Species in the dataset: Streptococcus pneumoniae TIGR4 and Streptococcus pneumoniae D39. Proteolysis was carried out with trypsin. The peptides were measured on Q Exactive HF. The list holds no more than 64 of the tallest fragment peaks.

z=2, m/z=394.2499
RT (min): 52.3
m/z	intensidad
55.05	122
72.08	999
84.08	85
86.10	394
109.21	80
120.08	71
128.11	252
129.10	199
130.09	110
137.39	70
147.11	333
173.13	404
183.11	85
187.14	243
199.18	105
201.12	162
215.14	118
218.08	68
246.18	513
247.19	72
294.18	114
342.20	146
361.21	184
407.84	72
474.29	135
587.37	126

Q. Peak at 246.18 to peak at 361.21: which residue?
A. Gap: 115.03 | Match: aspartate (D) | Residue mass: 115.03

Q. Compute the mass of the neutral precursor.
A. A neutral mass of 786.485 Da follows from (m/z − 1.00728) × 2.

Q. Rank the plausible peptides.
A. VTIIDVK
Chance of being right: 99%
Competing matches: none

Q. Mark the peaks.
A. 72.08 (immonium V) | 246.18 (y2) | 173.13 (a2) | 86.10 (immonium L/I) | 147.11 (y1) | 187.14 (internal-TI-CO) | 129.10 (y1-H2O) | 361.21 (y3) | 201.12 (b2) | 342.20 (internal-IID) | 474.29 (y4) | 587.37 (y5) | 215.14 (internal-TI) | 130.09 (y1-NH3) | 183.11 (b2-H2O) | 84.08 (immonium K-NH3)

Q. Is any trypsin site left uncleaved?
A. It has none.

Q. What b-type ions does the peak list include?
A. b2.

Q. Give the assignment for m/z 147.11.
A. The signal at m/z 147.11 corresponds to y1, namely the last residue (K), charge 1+.